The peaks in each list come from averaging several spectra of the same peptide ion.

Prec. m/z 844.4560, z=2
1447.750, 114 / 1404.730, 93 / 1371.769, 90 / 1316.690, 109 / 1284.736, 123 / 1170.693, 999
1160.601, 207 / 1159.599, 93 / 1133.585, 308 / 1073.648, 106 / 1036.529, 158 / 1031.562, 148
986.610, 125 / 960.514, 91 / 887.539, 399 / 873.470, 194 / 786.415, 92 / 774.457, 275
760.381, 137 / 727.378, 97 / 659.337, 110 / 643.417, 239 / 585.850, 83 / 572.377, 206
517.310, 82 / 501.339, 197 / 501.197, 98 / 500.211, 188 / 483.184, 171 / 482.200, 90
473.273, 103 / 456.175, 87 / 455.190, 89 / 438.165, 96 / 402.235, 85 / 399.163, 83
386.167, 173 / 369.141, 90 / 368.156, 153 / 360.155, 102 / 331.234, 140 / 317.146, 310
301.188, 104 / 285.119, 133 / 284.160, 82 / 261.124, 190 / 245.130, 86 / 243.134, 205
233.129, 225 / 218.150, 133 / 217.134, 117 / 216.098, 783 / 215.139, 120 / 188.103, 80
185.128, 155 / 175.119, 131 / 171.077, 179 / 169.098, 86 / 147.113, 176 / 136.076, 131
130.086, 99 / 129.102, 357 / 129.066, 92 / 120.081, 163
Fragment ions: {"y1 +K": 147.113, "y2 +A": 218.150, "y3 +L": 331.234, "y5 +GL": 501.339, "y6 +A": 572.377, "y7 +A": 643.417, "y8 +M": 774.457, "y9 +L": 887.539, "y10 +V": 986.610, "y11 +S": 1073.648, "y12 +P": 1170.693, "y12++": 585.850, "y13 +N": 1284.736, "y14 +S": 1371.769, "b2 +TN": 216.098, "b3 +T": 317.146, "y1-H2O": 129.102, "y1-NH3": 130.086, "b4-H2O": 386.167, "b5-H2O": 500.211, "b5-NH3": 501.197, "a2": 188.103, "AG internal": 129.066, "LA internal": 185.128, "LM-CO internal": 217.134, "LM internal": 245.130, "PSV internal": 284.160}
Matches:
#1 TNTSNPSVLMAAGLLAK - confident
Mods: none; Calculated mass: 1686.8975 Da; Explained intensity: 55%; Protein: Aconitate hydratase A (acnA, P25516); Position in protein: 436-452; Protein's organism: Escherichia coli; Residues whose order the peaks leave open: T1-N2, G13-L14

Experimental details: Organism: Escherichia coli. Fragmentation was carried out by HCD.